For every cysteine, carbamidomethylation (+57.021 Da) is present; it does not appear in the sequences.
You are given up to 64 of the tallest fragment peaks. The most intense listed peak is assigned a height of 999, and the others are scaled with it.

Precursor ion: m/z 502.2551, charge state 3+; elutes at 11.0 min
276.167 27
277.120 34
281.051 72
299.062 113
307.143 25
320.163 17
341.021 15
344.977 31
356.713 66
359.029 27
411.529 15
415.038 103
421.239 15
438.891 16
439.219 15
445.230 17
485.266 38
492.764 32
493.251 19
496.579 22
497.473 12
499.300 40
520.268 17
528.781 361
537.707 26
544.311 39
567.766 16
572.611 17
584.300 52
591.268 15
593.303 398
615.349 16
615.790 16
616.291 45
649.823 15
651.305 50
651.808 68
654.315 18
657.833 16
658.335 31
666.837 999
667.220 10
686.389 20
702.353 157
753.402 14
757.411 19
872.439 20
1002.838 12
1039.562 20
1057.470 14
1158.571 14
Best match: TAFESQEGRPVQR
Est. probability: 0.99
Monoisotopic mass: 1503.7430 Da | Error: +0.3 ppm | From protein: Non-ribosomal peptide synthase (MXAN_4601, Q1D3K4) | Protein positions: 2872-2884 | Organism: Myxococcus xanthus | Precursor neutral mass: 1503.743 Da | Residues whose order the peaks leave open: G8-R9, P10-R13
Peak identities:
mz,ion
499.300,y_4
356.713,y_6 2+
421.239,y_7 2+
485.266,y_8 2+
528.781,y_9 2+
593.303,y_10 2+
666.837,y_11 2+
702.353,y_12 2+
320.163,b_3
520.268,y_9-NH3 2+
584.300,y_10-H2O 2+
657.833,y_11-H2O 2+
496.579,p-NH3 3+
277.120,FE internal

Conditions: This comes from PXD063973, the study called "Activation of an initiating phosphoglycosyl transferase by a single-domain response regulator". This one is from Myxococcus xanthus DK 1622. Sample conditions: strain: DK1622 background; material: cells. The digest was prepared with trypsin. Tandem mass spectra were obtained on Orbitrap Exploris 480 by means of HCD fragmentation.